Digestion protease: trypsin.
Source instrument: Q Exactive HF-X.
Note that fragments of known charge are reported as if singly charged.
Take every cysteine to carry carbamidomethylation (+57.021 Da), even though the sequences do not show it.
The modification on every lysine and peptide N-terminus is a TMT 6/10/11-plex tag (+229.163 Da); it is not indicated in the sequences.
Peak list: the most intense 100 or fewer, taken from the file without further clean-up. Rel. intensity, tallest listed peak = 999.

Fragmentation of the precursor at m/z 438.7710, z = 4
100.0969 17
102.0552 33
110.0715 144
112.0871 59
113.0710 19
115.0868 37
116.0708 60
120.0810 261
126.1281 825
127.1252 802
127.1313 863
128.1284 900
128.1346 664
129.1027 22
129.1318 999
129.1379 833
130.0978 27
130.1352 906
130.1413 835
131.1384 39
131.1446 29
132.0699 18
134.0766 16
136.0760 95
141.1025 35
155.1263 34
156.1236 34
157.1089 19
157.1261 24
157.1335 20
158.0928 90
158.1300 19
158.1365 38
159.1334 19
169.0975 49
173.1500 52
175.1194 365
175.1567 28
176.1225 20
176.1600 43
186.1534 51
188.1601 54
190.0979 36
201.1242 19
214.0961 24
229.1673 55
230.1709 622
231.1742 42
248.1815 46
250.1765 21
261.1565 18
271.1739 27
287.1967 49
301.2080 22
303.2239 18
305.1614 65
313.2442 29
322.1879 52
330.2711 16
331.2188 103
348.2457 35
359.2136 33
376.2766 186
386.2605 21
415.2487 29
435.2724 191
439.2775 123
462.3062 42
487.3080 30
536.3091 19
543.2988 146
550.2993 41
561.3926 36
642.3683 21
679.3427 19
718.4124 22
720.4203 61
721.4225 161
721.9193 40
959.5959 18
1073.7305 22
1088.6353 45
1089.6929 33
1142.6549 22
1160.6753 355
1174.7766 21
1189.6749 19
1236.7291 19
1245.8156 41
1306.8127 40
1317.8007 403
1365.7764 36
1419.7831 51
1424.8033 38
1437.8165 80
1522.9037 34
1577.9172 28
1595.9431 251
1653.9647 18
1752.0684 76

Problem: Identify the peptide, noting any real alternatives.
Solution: EKKEDIFR
Probability: 0.99
Other possibilities: none

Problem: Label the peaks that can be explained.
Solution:
* 102.0552 = immonium E
* 112.0871 = immonium R-NH3
* 120.0810 = immonium F
* 126.1281 = reporter
* 127.1252 = reporter
* 127.1313 = reporter
* 128.1284 = reporter
* 128.1346 = reporter
* 129.1318 = reporter
* 129.1379 = reporter
* 130.1352 = reporter
* 130.1413 = reporter
* 131.1384 = reporter
* 131.1446 = reporter
* 157.1089 = y1-H2O
* 158.0928 = y1-NH3
* 175.1194 = y1
* 176.1225 = y1 isotope
* 230.1709 = tag ion
* 231.1742 = tag ion isotope
* 305.1614 = y2-NH3
* 322.1879 = y2
* 331.2188 = a1
* 359.2136 = b1
* 435.2724 = y3
* 550.2993 = y4
* 679.3427 = y5
* 959.5959 = int KKED
* 1073.7305 = b3
* 1317.8007 = b5
* 1752.0684 = precursor

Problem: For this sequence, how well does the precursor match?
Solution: The error is -0.1 ppm relative to the theoretical m/z of 438.7710.

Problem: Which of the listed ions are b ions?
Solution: b1, b3 and b5.